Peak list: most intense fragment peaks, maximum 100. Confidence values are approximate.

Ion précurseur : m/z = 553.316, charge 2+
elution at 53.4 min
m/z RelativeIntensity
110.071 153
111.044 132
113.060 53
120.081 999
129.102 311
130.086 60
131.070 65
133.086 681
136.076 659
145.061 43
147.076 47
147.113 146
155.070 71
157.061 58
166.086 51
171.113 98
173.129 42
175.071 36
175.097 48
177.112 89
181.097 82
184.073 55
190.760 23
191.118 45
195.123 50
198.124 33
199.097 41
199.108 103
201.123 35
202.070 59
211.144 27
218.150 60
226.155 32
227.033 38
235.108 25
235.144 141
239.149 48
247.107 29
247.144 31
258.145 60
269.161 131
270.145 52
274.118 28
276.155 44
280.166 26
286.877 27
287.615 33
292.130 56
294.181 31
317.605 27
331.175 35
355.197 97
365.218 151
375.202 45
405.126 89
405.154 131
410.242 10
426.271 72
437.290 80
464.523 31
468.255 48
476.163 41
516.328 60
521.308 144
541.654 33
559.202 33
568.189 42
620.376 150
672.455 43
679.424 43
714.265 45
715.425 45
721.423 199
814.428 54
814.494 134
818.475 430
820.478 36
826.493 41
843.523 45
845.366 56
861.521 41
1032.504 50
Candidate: SSLPTVGVFAK
P(correct): 99%
Mods: none; Elemental formula: C51H84N12O15; Observed mass: 1104.617 Da; Order not shown by the fragments: G7-V8
Fragment assignments:
147.113 y1 +K
218.150 y2 +A
365.218 y3 +F
521.308 y5 +GV
620.376 y6 +V
721.423 y7 +T
818.475 y8 +P
175.071 b2 +SS
129.102 y1-H2O
130.086 y1-NH3
201.123 y2-NH3
157.061 b2-H2O
270.145 b3-H2O
147.076 a2
258.145 internal-TVG
355.197 internal-PTVG
375.202 internal-GVFA
120.081 immonium F

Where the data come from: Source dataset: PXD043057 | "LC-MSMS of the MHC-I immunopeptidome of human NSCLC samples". The sample is from Homo sapiens. The sample: material: lung tumor tissue; clinical group: non-small cell lung carcinoma; extract: MHC class I immunoprecipitation (W6/32), eluted peptides. Measurement was carried out with no protease digestion. Instrument of acquisition: orbitrap.